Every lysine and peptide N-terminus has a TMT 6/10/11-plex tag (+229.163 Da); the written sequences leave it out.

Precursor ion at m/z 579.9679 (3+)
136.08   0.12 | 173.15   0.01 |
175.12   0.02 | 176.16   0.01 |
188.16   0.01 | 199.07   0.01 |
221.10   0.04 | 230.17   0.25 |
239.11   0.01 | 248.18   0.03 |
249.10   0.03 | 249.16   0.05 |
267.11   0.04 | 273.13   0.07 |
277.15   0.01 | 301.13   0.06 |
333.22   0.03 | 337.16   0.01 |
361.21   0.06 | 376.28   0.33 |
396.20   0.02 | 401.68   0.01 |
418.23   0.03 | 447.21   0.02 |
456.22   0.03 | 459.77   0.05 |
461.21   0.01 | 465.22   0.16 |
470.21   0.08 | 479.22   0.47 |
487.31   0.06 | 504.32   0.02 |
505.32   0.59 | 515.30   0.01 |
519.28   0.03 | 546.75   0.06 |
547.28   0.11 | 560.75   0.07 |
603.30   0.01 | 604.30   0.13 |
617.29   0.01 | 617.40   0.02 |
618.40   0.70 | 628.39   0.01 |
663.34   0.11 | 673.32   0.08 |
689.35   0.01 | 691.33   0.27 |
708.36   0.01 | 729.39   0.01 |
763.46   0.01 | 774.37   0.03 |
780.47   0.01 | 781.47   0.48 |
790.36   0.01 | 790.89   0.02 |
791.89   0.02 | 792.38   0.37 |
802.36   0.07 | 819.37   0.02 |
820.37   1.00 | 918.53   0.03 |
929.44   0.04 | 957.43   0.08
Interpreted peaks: 820.37 b6, 618.40 y3, 505.32 y2, 781.47 y4, 479.22 b7++, 792.38 a6, 376.28 y1, 691.33 b5, 230.17 tag ion, 604.30 b4, 136.08 imm(Y), 547.28 b3, 663.34 a5, 957.43 b7, 673.32 b5-H2O, 470.21 b7-H2O++, 802.36 b6-H2O, 560.75 b8++, 273.13 internal HY-CO, 361.21 b1, 487.31 y2-H2O, 301.13 internal HY, 459.77 y5++, 249.16 internal YI-CO, 267.11 internal EH, 929.44 a7, 418.23 b2, 918.53 y5, 249.10 internal EH-H2O, 333.22 a1, 519.28 a3, 689.35 y10++, 239.11 internal EH-CO, 617.29 b9++, 763.46 y4-H2O, 277.15 internal YI
Peptide candidates:
  MGEGSEHYIEK (prob. 0.99)
PTMs: only the fixed ones
Error: +0.5 ppm
Share of listed intensity explained: 90%
Bond coverage: 10 of 10
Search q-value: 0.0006
Neutral mass: 1736.882 Da
Order not fixed by the main ion series: none

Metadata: Species: Drosophila melanogaster. Recorded for this sample: run type: fraction series; strain: w1118; material: thorax (skeletal muscle), male; mixed conditions: age 1 week and 8 weeks; fraction: 7. The proteins were cleaved with trypsin. The peptide ions were fragmented by HCD; the mass spectrometer was Orbitrap Fusion.